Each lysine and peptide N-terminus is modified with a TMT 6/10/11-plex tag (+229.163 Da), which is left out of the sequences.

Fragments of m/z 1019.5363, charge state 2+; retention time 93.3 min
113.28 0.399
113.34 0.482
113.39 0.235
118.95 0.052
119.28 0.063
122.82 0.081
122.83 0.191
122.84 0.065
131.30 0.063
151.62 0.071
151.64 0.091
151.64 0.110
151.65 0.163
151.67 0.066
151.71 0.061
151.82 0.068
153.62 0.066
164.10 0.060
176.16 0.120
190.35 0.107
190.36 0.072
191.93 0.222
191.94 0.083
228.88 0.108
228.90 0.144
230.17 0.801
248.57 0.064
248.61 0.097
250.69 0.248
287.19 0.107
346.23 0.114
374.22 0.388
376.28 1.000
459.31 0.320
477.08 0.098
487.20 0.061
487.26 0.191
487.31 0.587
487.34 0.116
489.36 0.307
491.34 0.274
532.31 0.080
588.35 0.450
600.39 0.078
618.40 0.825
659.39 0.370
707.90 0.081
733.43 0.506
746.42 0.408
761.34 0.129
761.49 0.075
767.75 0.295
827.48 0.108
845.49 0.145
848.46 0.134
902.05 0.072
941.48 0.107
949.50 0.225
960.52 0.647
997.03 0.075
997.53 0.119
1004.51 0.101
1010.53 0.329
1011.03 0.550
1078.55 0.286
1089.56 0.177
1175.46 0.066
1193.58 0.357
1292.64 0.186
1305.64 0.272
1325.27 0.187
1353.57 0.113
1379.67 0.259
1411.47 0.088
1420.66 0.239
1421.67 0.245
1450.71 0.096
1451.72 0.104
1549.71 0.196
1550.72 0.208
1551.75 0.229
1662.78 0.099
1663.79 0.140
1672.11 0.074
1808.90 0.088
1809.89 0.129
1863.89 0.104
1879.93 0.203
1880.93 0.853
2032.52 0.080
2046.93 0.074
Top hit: GSITASVDETDDEIK (99%)
Calculated mass: 2037.0519 Da
Matched intensity: 60%
Observed mass: 2037.058 Da
Labelled peaks: 230.17 is cleaved tag, 287.19 is b1, 346.23 is a2, 374.22 is b2, 376.28 is y1, 459.31 is a3, 487.31 is b3, 489.36 is y2, 588.35 is b4, 600.39 is y3-H2O, 618.40 is y3, 659.39 is b5, 733.43 is y4, 746.42 is b6, 827.48 is b7-H2O, 845.49 is b7, 848.46 is y5, 949.50 is y6, 960.52 is b8, 1010.53 is precursor-H2O++, 1011.03 is precursor-NH3++, 1078.55 is y7, 1089.56 is b9, 1193.58 is y8, 1292.64 is y9, 1305.64 is b11, 1379.67 is y10, 1420.66 is b12, 1421.67 is b12 13C, 1450.71 is y11, 1451.72 is y11 13C, 1549.71 is b13, 1550.72 is b13 13C, 1551.75 is y12, 1662.78 is b14, 1663.79 is b14 13C

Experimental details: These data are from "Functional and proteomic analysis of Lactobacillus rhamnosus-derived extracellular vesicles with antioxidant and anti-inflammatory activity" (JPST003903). The sample originates from Lacticaseibacillus rhamnosus. Experimental condition: strain: BS-Pro-8 (KCTC 15876BP); material: bacterial vesicles (extracellular vesicles and cell-derived vesicles, pooled); method: TMT 6-plex, nano-LC C18, Orbitrap Exploris 480; tmt channels: extracellular vesicles and cell-derived vesicles. The peptides result from digestion with trypsin. Which fragmentation method? HCD.